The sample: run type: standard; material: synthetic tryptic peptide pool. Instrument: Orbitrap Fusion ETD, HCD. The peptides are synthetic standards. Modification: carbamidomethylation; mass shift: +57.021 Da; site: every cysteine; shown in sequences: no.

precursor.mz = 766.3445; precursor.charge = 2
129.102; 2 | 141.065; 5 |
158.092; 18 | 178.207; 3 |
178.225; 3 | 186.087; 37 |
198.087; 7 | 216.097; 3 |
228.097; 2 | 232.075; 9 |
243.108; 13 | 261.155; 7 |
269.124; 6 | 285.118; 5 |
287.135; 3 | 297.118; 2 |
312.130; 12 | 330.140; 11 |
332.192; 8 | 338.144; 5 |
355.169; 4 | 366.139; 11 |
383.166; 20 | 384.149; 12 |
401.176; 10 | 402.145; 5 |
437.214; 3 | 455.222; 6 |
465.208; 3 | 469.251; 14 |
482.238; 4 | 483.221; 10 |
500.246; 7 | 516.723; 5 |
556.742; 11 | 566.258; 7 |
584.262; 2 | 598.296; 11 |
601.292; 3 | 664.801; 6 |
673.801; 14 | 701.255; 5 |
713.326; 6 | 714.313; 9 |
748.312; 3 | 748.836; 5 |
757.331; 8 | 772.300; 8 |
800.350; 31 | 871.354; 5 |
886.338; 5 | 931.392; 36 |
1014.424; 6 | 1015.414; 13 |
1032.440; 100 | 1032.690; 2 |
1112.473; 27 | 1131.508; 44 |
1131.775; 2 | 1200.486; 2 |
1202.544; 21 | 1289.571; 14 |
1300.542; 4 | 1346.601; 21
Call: NAGSAVTMSDEHANK 99%
Calculated mass: 1530.6733 Da
Share of listed intensity explained: 78%
Backbone bonds with an ion: 12 of 14
Precursor neutral mass: 1530.674 Da
Order not shown by the fragments: N1-A2, N14-K15
Matched peaks: 129.102 -> y(1)-H2O | 158.092 -> a(2) | 186.087 -> b(2) | 198.087 -> AGS-H2O internal | 216.097 -> AGS internal | 243.108 -> b(3) | 261.155 -> y(2) | 287.135 -> AGSA internal | 312.130 -> b(4)-H2O | 330.140 -> b(4) | 332.192 -> y(3) | 338.144 -> EHA internal | 383.166 -> b(5)-H2O | 384.149 -> b(5)-NH3 | 401.176 -> b(5) | 469.251 -> y(4) | 482.238 -> b(6)-H2O | 483.221 -> b(6)-NH3 | 500.246 -> b(6) | 516.723 -> y(9)(2+) | 566.258 -> y(10)(2+) | 584.262 -> b(7)-NH3 | 598.296 -> y(5) | 601.292 -> b(7) | 664.801 -> y(13)-H2O(2+) | 673.801 -> y(13)(2+) | 713.326 -> y(6) | 757.331 -> p-H2O(2+) | 800.350 -> y(7) | 931.392 -> y(8) | 1014.424 -> y(9)-H2O | 1015.414 -> y(9)-NH3 | 1032.440 -> y(9) | 1131.508 -> y(10) | 1200.486 -> b(12) | 1202.544 -> y(11) | 1289.571 -> y(12) | 1346.601 -> y(13)